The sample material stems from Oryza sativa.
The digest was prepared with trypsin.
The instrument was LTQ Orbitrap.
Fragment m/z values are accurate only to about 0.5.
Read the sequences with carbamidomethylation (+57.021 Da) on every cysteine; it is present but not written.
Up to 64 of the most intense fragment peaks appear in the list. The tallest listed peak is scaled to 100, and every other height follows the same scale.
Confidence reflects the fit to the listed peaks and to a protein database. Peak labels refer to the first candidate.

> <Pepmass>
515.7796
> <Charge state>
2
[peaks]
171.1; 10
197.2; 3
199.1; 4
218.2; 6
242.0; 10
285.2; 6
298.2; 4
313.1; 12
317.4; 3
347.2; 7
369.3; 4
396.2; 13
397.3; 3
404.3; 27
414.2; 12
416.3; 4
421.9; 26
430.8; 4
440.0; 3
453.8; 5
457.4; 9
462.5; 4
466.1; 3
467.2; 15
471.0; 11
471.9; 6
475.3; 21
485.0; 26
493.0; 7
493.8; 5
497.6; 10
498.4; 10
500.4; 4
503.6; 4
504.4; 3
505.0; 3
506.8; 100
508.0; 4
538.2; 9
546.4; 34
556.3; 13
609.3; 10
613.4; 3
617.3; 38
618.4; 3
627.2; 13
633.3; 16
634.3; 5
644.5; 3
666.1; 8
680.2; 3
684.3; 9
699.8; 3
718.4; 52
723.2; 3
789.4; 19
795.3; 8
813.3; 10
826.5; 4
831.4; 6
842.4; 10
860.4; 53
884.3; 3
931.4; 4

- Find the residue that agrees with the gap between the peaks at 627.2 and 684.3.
  The gap equals 57.1 and corresponds to glycine (G), which has a residue mass of 57.0.

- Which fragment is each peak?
  218.2	y2 +AK
347.2	y3 +E
404.3	y4 +G
475.3	y5 +A
546.4	y6 +A
617.3	y7 +A
718.4	y8 +T
789.4	y9 +A
860.4	y10 +A
430.8	y10^2
931.4	y11 +A
171.1	b2 +VA
242.0	b3 +A
313.1	b4 +A
414.2	b5 +T
556.3	b7 +AA
627.2	b8 +A
684.3	b9 +G
813.3	b10 +E
884.3	b11 +A
842.4	y10-H2O
421.9	y10-H2O^2
396.2	b5-H2O
467.2	b6-H2O
538.2	b7-H2O
609.3	b8-H2O
795.3	b10-H2O
285.2	a4
506.8	prec-H2O^2
397.3	b5-H2O+i
618.4	y7+i

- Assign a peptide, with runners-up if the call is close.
  VAAATAAAGEAK, probability 0.99

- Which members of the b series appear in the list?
  b2, b3, b4, b5, b7, b8, b9, b10 and b11.